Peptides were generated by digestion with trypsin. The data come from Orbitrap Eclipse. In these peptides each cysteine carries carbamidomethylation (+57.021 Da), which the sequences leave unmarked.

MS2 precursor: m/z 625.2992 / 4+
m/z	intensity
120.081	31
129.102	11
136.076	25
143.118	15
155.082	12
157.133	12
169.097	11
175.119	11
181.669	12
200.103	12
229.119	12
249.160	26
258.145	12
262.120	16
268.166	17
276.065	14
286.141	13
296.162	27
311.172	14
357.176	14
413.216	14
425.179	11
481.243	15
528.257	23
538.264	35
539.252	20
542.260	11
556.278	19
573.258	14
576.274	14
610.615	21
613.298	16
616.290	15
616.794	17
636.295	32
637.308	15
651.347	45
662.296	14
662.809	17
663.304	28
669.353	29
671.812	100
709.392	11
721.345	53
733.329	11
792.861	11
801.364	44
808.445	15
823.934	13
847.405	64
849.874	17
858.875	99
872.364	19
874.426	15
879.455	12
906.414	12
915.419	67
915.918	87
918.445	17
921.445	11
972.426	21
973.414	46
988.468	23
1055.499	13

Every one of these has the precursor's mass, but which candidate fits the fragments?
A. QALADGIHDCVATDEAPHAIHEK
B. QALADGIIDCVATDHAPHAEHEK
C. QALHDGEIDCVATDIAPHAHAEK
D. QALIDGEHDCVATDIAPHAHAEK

(B)
The number of matched b and y ions is 7 for A, 17 for B, 2 for C and 1 for D.

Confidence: almost certain
Assigned peaks:
  671.812 y_12^2+
  858.875 y_15^2+
  915.918 y_16^2+ M+1
  915.419 y_16^2+
  847.405 y_7
  721.345 y_13^2+
  651.347 b_7-H2O
  801.364 y_14^2+
  538.264 b_6-H2O
  636.295 y_11^2+
  669.353 b_7
  663.304 y_12-NH3^2+
  296.162 b_3-NH3
  528.257 y_9^2+
  610.615 y_16^3+
  539.252 b_6-NH3
  556.278 b_6
  662.809 y_12-H2O^2+
  918.445 y_8
  849.874 y_15-H2O^2+
  613.298 y_5
  481.243 b_5-H2O
  276.065 int DC
  357.176 int LADG
  413.216 y_3
  1055.499 y_9
  286.141 int DGI
  229.119 int ID
  879.455 b_9-H2O
  200.103 b_2
  906.414 y_16-H2O^2+
  258.145 y_2-H2O
  733.329 y_6-NH3
  129.102 y_1-H2O
  169.097 int AP
  425.179 int ATDH
  542.260 y_4